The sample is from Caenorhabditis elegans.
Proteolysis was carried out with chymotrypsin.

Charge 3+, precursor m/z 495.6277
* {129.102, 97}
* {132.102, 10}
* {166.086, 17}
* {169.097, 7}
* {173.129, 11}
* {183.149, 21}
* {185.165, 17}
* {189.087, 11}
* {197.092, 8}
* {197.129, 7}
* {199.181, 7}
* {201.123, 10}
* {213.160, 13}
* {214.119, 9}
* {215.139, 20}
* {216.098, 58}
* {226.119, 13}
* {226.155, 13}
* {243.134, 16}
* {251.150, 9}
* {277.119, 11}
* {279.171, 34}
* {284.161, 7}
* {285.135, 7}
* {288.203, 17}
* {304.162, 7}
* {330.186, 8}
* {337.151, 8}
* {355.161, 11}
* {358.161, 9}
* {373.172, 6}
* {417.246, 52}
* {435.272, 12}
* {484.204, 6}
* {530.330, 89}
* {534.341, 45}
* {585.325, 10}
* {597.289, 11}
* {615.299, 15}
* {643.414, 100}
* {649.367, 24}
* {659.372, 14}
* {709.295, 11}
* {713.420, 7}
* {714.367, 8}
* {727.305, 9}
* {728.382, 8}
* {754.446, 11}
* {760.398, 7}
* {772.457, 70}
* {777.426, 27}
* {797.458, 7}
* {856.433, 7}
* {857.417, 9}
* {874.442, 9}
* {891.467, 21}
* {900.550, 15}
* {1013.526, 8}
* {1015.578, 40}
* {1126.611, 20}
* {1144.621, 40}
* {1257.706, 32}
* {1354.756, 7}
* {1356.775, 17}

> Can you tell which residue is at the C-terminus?
It is leucine or isoleucine (L/I).

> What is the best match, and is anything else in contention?
1. KVLEDKELIERL (99%)

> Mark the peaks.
{"y1": 132.102, "internal VL-CO": 185.165, "internal VL": 213.160, "internal LE-CO": 215.139, "internal LE": 243.134, "b5-H2O^2+": 284.161, "y2": 288.203, "internal EDK-H2O": 355.161, "internal LED": 358.161, "internal EDK": 373.172, "y3": 417.246, "y4": 530.330, "b5": 585.325, "y5": 643.414, "b6": 713.420, "y6-H2O": 754.446, "y6": 772.457, "y7": 900.550, "y8": 1015.578, "y9-H2O": 1126.611, "y9": 1144.621, "y10": 1257.706, "y11": 1356.775}

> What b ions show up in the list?
b5 and b6.

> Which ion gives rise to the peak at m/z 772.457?
m/z 772.457 is due to y6, that is, the last 6 residues (ELIERL), charge 1+.

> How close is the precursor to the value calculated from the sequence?
Error in ppm: +0.2 (calculated m/z 495.6276).